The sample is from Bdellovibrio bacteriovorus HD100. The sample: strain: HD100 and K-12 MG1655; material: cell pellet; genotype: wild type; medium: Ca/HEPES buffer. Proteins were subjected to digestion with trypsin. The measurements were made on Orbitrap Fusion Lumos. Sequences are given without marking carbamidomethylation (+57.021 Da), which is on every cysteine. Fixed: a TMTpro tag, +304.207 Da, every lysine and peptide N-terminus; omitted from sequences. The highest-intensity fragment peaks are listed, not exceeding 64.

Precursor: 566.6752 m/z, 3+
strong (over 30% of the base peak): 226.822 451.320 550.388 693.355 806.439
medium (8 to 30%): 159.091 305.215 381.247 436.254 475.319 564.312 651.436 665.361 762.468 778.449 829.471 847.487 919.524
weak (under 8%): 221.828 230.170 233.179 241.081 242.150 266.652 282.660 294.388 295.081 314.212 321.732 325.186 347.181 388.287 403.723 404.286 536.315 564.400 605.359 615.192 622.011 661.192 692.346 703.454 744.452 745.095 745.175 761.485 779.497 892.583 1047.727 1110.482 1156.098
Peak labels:
mz,ion
242.150,internal LQ
305.215,tag ion
381.247,y4-H2O²⁺
436.254,b1
451.320,y1
536.315,a2
550.388,y2
564.312,b2
651.436,y3
665.361,a3
693.355,b3
761.485,y4-H2O
762.468,y4-NH3
778.449,a4
779.497,y4
806.439,b4
892.583,y5
919.524,b5
Likeliest peptide: MQEILQTVK
Conf.: 99%
Mods: only the fixed ones
Formula: C63[13C]14H134N14[15N]4O21S
Theoretical neutral mass: 1697.0043 Da
Error: -0.3 ppm
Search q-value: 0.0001
Neutral mass: 1697.004 Da
Stretches of unproven order: none